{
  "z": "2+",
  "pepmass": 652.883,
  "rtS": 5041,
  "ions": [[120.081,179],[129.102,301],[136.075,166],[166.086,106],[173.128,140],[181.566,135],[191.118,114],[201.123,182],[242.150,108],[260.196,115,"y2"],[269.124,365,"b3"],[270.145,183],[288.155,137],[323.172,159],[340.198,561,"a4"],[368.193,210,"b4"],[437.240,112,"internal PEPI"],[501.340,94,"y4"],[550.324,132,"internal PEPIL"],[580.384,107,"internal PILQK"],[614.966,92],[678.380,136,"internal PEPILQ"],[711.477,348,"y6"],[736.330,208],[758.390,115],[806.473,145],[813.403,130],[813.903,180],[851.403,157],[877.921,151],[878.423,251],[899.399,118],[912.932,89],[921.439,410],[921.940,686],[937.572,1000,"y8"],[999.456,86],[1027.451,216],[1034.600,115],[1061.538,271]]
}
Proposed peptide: GPNVPEPILQKL (prob. 0.90)
Molecular formula: C60H101N15O17
Monoisotopic mass: 1303.7500 Da
Matched intensity: 37%
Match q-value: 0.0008
Protein: von Willebrand factor A domain-containing protein 8 (VWA8, A3KMH1)
Protein's organism: Homo sapiens

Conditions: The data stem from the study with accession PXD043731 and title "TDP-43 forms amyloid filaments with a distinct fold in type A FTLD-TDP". The biological material was derived from Homo sapiens. Digested with chymotrypsin. The measurements used Orbitrap Eclipse as the mass spectrometer and HCD for fragmentation.